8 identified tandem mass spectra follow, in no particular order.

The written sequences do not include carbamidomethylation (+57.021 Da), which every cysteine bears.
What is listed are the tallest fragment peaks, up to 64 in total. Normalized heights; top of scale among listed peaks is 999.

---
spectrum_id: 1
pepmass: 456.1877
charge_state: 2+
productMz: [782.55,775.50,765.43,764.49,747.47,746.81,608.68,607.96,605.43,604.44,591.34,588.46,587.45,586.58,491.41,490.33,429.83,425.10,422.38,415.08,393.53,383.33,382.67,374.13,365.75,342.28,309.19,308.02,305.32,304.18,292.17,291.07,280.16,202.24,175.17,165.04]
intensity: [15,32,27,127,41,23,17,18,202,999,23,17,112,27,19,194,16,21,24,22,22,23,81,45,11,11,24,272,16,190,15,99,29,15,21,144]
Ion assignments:
175.17 y1
280.16 a2
291.07 b2-NH3
304.18 y2
308.02 b2
382.67 y6 2+
422.38 b3
490.33 y4
491.41 y4 iso1
587.45 y5-NH3
588.46 y5-NH3 iso1
591.34 b5-NH3
604.44 y5
605.43 y5 iso1
747.47 y6-NH3
764.49 y6
765.43 y6 iso1
Peptide: FCNGEER, probability 0.99
Calculated mass: 910.3603 Da; Error: +0.6 ppm; Explained intensity: 83%

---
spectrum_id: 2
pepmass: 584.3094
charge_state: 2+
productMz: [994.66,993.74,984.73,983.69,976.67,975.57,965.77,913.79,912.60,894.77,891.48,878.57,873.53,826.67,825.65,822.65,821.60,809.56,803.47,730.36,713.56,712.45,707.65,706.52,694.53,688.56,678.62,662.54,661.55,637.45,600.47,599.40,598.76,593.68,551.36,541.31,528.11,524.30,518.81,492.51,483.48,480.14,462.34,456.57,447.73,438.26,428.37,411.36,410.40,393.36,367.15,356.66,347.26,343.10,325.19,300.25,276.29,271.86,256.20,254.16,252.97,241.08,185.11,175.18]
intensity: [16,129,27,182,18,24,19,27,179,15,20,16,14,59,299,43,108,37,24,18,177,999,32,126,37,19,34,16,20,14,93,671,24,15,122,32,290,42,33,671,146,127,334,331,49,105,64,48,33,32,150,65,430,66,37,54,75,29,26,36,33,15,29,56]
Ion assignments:
175.18 y1
256.20 b3
300.25 y5 2+
347.26 y3
438.26 b5-H2O
456.57 b5
462.34 y4
483.48 y9-H2O 2+
492.51 y9 2+
528.11 y10 2+
551.36 b6-H2O
599.40 y5
600.47 y5 iso1
678.62 a7
688.56 b7-H2O
694.53 y6-H2O
706.52 b7
707.65 b7 iso1
712.45 y6
713.56 y6 iso1
821.60 b8
822.65 b8 iso1
825.65 y7
826.67 y7 iso1
878.57 b9
912.60 y8
913.79 y8 iso1
975.57 b10-H2O
976.67 b10-H2O iso1
983.69 y9
984.73 y9 iso1
993.74 b10
994.66 b10 iso1
Peptide: LAASLIHDGDR, probability 0.99
Calculated mass: 1166.6044 Da; Error: -0.1 ppm; Explained intensity: 83%

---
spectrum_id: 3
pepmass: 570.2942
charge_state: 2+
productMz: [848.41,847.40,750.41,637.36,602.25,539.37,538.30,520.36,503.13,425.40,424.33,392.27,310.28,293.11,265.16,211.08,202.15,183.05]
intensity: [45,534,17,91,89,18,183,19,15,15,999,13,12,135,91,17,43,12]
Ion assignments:
265.16 a2
293.11 b2
424.33 y7 2+
538.30 y4
539.37 y4 iso1
602.25 b5
637.36 y5
847.40 y7
848.41 y7 iso1
Peptide: YEPLVPM[+15.9949]FK, probability 0.99
Calculated mass: 1138.5733 Da; Error: +0.5 ppm; Explained intensity: 93%

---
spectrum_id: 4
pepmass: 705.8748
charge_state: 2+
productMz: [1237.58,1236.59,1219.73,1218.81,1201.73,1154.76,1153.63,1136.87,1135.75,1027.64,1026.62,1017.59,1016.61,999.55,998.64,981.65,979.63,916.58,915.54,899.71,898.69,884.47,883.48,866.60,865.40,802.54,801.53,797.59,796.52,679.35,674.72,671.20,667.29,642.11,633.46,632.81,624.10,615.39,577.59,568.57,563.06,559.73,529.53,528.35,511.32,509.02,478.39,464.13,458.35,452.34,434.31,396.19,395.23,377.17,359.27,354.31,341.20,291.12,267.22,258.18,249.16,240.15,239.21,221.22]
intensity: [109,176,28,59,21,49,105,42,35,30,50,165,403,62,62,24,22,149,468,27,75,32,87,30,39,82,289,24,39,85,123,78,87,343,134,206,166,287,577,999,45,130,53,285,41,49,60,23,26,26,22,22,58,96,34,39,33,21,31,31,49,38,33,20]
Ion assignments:
240.15 b2-H2O
258.18 b2
377.17 b3-H2O
395.23 b3
396.19 b3 iso1
458.35 y8 2+
478.39 b4-H2O
511.32 y4-NH3
528.35 y4
529.53 y4 iso1
568.57 y10-H2O 2+
577.59 y10 2+
615.39 y5
632.81 y11-H2O 2+
642.11 y11 2+
796.52 b7
797.59 b7 iso1
801.53 y7
802.54 y7 iso1
865.40 b8-H2O
883.48 b8
884.47 b8 iso1
915.54 y8
916.58 y8 iso1
998.64 y9-H2O
1016.61 y9
1017.59 y9 iso1
1153.63 y10
1154.76 y10 iso1
1236.59 b11
1237.58 b11 iso1
Peptide: KEHTNVSSPQKR, probability 0.98
Calculated mass: 1409.7375 Da; Error: -1.8 ppm; Explained intensity: 76%

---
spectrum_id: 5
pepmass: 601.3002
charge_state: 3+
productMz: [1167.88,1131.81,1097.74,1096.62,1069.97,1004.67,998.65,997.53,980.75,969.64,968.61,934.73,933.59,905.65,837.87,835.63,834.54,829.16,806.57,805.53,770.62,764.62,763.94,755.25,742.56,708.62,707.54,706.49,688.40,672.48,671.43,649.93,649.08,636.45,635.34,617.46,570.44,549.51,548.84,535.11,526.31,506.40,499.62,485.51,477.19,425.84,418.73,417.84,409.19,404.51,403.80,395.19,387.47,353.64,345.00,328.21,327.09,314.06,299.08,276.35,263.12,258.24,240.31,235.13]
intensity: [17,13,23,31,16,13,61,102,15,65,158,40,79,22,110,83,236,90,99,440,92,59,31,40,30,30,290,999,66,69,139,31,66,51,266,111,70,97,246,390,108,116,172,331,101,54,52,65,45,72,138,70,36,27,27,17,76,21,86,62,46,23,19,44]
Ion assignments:
258.24 y2-H2O
276.35 y2
417.84 b7 2+
499.62 b8 2+
506.40 y4
548.84 b9 2+
617.46 y5-H2O
635.34 y5
636.45 y5 iso1
649.08 b11 2+
671.43 b6
672.48 b6 iso1
688.40 y6-H2O
706.49 y6
707.54 y6 iso1
763.94 b13 2+
805.53 y7
806.57 y7 iso1
834.54 b7
835.63 b7 iso1
837.87 y14 2+
968.61 y8
969.64 y8 iso1
997.53 b8
998.65 b8 iso1
1096.62 b9
1097.74 b9 iso1
Peptide: KGKEEVYYVAETEEK, probability 0.99
Calculated mass: 1800.8782 Da; Error: +0.3 ppm; Explained intensity: 62%

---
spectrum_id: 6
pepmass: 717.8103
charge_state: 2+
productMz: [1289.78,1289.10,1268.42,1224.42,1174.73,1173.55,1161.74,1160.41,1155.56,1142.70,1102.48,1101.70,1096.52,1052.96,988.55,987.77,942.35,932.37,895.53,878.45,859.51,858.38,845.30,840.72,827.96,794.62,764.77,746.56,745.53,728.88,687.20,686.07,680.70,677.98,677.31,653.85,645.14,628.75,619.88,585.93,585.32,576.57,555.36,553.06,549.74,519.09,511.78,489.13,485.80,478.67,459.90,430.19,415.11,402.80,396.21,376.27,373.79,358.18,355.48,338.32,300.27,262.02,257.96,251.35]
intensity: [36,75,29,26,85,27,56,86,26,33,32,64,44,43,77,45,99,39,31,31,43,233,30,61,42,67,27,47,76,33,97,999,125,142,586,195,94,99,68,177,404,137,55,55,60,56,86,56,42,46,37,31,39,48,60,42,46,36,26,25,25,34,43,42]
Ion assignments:
262.02 b2
430.19 b3-H2O
645.14 b10 2+
858.38 y7
859.51 y7 iso1
942.35 b7
1155.56 y9-H2O
1160.41 b9
1173.55 y9
Peptide: NM[+15.9949]WEIHDM[+15.9949]AQK, probability 0.90
Calculated mass: 1433.6068 Da; Error: -0.5 ppm; Explained intensity: 12%

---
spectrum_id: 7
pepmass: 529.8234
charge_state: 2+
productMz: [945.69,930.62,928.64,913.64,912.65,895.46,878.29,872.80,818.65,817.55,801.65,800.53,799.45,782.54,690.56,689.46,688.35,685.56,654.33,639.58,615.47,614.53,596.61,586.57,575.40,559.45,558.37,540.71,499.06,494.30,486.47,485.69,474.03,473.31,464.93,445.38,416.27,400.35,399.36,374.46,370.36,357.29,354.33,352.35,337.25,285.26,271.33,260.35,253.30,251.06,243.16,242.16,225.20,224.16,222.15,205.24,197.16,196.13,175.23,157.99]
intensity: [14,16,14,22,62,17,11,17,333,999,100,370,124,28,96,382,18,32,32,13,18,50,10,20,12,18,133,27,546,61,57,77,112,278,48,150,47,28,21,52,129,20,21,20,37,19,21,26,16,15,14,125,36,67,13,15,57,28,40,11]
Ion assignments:
224.16 b2-H2O
242.16 b2
260.35 y2
352.35 b3-H2O
357.29 y3-NH3
370.36 b3
374.46 y3
445.38 y4
473.31 y8 2+ or a4
558.37 y5
559.45 y5 iso1
614.53 b5
615.47 b5 iso1
685.56 b6
689.46 y6
690.56 y6 iso1
782.54 b7-NH3
799.45 b7
800.53 y7-NH3
801.65 y7-NH3 iso1
817.55 y7
818.65 y7 iso1
912.65 b8
913.64 b8 iso1
Peptide: IKQMLANIK, probability 0.99
Calculated mass: 1057.6318 Da; Error: +0.4 ppm; Explained intensity: 70%

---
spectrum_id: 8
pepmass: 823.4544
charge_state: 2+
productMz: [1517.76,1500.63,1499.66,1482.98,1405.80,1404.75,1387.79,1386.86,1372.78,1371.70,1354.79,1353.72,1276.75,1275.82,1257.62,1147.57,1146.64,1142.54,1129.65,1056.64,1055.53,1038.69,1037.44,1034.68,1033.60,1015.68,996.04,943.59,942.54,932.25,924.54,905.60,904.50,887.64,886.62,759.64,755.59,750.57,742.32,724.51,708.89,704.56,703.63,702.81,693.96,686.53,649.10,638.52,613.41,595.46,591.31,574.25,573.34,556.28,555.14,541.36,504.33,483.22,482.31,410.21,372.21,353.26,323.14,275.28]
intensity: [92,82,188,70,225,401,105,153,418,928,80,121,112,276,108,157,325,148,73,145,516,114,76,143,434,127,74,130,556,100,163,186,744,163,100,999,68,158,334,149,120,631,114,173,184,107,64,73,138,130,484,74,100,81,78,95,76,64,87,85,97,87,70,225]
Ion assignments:
275.28 y2
353.26 b3-H2O
372.21 y3-H2O
482.31 b4-H2O
504.33 y4
573.34 y5-H2O
591.31 y5
595.46 b5-H2O
613.41 b5
638.52 y11 2+
686.53 b12 2+ or y6-H2O
693.96 y12-H2O 2+
702.81 y12 2+
704.56 y6
724.51 b6-H2O
742.32 b6
750.57 b13 2+ or y13-H2O 2+
759.64 y13 2+
904.50 y8
905.60 y8 iso1
924.54 b8-H2O
942.54 b8
943.59 b8 iso1
1033.60 y9
1034.68 y9 iso1
1055.53 b9
1056.64 b9 iso1
1129.65 y10-NH3
1142.54 b10
1146.64 y10
1147.57 y10 iso1
1257.62 y11-H2O
1275.82 y11
1276.75 y11 iso1
1353.72 b12-H2O
1354.79 b12-H2O iso1
1371.70 b12
1372.78 b12 iso1
1404.75 y12
1405.80 y12 iso1
1517.76 y13
Peptide: KIEELESILSNDKK, probability 0.99
Calculated mass: 1644.8934 Da; Error: +0.5 ppm; Explained intensity: 83%

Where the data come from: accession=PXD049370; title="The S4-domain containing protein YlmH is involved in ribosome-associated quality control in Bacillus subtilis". Sample organism: Bacillus subtilis subsp. subtilis str. 168. The peptides result from digestion with trypsin. Measured on Q Exactive Plus. Fragment tolerance: 0.5 m/z.